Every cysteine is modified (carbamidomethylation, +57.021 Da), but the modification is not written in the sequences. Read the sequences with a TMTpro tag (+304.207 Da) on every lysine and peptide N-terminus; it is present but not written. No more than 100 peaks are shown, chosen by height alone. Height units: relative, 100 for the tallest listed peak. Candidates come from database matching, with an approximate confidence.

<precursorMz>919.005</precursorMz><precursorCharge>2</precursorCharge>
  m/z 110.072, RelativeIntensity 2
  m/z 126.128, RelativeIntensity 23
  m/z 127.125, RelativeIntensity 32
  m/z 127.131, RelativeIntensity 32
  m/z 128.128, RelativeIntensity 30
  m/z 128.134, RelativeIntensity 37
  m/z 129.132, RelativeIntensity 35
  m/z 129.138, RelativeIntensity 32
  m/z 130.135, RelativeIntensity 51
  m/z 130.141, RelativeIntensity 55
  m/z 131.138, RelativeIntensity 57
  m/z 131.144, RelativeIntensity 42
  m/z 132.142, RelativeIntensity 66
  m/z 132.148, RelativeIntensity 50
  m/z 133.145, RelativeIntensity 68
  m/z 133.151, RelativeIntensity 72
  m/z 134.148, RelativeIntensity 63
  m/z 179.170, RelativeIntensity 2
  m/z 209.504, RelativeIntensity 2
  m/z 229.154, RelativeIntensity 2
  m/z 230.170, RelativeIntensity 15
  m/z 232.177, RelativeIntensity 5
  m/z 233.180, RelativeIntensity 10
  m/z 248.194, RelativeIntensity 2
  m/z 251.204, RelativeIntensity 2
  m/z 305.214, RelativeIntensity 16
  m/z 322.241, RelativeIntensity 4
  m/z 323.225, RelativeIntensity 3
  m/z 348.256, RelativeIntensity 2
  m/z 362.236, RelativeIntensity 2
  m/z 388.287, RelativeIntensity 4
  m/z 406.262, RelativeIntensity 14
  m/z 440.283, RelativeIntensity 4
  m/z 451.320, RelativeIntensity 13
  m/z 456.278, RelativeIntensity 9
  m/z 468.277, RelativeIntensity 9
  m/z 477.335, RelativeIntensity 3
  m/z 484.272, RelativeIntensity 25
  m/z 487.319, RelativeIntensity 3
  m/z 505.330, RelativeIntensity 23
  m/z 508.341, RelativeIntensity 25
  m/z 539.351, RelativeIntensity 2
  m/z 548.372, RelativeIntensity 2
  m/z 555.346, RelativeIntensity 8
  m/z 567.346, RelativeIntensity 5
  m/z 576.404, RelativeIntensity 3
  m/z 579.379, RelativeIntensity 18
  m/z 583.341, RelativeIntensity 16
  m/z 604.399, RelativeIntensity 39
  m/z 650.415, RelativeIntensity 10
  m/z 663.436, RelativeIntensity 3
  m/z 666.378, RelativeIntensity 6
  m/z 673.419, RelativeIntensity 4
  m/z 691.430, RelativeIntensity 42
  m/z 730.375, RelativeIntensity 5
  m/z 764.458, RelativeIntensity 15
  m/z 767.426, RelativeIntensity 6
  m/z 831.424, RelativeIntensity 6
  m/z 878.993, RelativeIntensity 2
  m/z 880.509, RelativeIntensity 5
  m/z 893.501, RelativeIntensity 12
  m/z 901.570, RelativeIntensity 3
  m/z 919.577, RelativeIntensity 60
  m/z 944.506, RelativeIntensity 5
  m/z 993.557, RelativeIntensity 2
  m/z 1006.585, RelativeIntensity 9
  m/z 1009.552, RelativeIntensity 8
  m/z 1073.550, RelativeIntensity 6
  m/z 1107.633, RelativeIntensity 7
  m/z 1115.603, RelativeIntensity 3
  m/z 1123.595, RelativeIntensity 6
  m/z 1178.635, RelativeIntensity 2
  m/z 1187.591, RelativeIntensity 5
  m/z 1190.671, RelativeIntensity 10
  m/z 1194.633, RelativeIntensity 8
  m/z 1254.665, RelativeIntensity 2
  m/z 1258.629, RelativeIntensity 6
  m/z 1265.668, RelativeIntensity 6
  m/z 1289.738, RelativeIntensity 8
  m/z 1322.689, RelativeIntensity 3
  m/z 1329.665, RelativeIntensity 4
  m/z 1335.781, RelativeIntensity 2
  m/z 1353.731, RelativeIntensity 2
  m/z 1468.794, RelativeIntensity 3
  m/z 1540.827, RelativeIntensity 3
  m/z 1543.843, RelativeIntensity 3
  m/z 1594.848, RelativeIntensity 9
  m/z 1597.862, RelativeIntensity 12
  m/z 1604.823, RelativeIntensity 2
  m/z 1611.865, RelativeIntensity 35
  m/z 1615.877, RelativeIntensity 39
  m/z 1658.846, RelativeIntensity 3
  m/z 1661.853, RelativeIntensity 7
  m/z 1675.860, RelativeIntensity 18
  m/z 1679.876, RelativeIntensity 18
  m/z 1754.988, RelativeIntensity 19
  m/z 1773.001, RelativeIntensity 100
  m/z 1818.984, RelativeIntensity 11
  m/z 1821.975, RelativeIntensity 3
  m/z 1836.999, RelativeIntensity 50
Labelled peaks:
ion	m/z
y1	451.320
y2	508.341
y3	579.379
y4	650.415
y5	764.458
y6	893.501
y7	1006.585
y8	1107.633
b1	468.277
b2	567.346
b3	730.375
b4	831.424
b5	944.506
b6	1073.550
b7	1187.591
b8	1258.629
b9	1329.665
a1	440.283
a2	539.351
parent	1836.999
cleaved tag	305.214
reporter ion	126.128
reporter ion	127.125
reporter ion	127.131
reporter ion	128.128
reporter ion	128.134
reporter ion	129.132
reporter ion	129.138
reporter ion	130.135
reporter ion	130.141
reporter ion	131.138
reporter ion	131.144
reporter ion	132.142
reporter ion	132.148
reporter ion	133.145
reporter ion	133.151
reporter ion	134.148
Leading candidate: YVM(+31.99)TLENAAGK [90%]
Calculated monoisotopic mass: 1835.9948 Da
Share of listed intensity explained: 59%
Backbone bonds with an ion: 10 of 10
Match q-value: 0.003
Observed mass: 1835.995 Da
Order not fixed by the main ion series: none

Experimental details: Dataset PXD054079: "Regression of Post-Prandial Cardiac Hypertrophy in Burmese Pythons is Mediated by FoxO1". Biological source: Python bivittatus. Sample conditions: material: heart ventricle tissue; mixed: pooled feeding timepoints (TMT multiplex). Enzymatic digestion was performed using trypsin. Acquisition was done on Q Exactive HF-X. Where isotope peaks gave a fragment's charge, it was converted to its singly charged m/z.